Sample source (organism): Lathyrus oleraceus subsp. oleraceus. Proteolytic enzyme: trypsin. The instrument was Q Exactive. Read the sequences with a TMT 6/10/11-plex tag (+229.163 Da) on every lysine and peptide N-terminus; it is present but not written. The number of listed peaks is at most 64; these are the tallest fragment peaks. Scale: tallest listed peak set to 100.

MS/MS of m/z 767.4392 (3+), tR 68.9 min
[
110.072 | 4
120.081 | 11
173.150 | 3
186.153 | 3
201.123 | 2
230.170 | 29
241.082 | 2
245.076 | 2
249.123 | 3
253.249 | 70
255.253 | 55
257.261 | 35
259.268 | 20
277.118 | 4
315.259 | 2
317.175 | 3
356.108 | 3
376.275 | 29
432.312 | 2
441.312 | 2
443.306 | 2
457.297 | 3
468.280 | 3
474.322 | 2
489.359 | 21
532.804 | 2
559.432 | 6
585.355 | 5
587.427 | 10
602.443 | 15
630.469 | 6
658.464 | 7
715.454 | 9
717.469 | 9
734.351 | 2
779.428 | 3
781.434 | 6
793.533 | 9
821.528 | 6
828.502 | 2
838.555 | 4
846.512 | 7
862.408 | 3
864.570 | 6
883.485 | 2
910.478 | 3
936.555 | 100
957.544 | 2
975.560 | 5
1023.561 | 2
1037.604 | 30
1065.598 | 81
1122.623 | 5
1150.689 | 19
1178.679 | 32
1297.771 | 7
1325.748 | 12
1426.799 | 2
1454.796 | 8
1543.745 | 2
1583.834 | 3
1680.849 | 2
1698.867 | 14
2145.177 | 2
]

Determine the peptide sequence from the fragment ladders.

For the precursor at m/z 767.4392 in charge state 3+, the neutral mass is 2299.296 Da.

Starting from water plus a proton (19.018), the y series reads from the C-terminus:
y1 376.275: +357.257 = K(+229.16)
y2 489.359: +113.084 = L/I
y3 602.443: +113.084 = L/I
y4 717.469: +115.026 = D
y5 846.512: +129.043 = E
y6 975.560: +129.048 = E
y7 1122.623: +147.063 = F
Subtract the last y ion from the whole peptide (MH+): 1177.68 = an unresolved gap

Series: b; read from: N-terminus; start: a proton (1.007):
b1 587.427: +586.420 = K(+229.16) with the terminal +229.16
b2 658.464: +71.037 = A
b3 821.528: +163.064 = Y
b4 936.555: +115.027 = D
b5 1065.598: +129.043 = E
b6 1178.679: +113.081 = L/I
b7 1325.748: +147.069 = F
b8 1454.796: +129.048 = E
b9 1583.834: +129.038 = E
b10 1698.867: +115.033 = D
Spacing between the final b ion and MH+ minus water: 583.43 = an unresolved gap

The matching sequence is KAYDELFEEDLLK, which has a calculated mass of 2299.292 Da. These steps cannot tell L from I.

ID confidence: firm, 99%
Peak identities: 120.08 -> imm. F, 230.17 -> whole tag, 245.08 -> int DE, 249.12 -> int FE-CO, 277.12 -> int FE, 376.28 -> y1, 489.36 -> y2, 559.43 -> a1, 587.43 -> b1, 602.44 -> y3, 630.47 -> a2, 658.46 -> b2, 717.47 -> y4, 793.53 -> a3, 821.53 -> b3, 828.50 -> y5-H2O, 846.51 -> y5, 936.56 -> b4, 957.54 -> y6-H2O, 975.56 -> y6, 1037.60 -> a5, 1065.60 -> b5, 1122.62 -> y7, 1150.69 -> a6, 1178.68 -> b6, 1325.75 -> b7, 1426.80 -> a8, 1454.80 -> b8, 1583.83 -> b9, 1680.85 -> b10-H2O, 1698.87 -> b10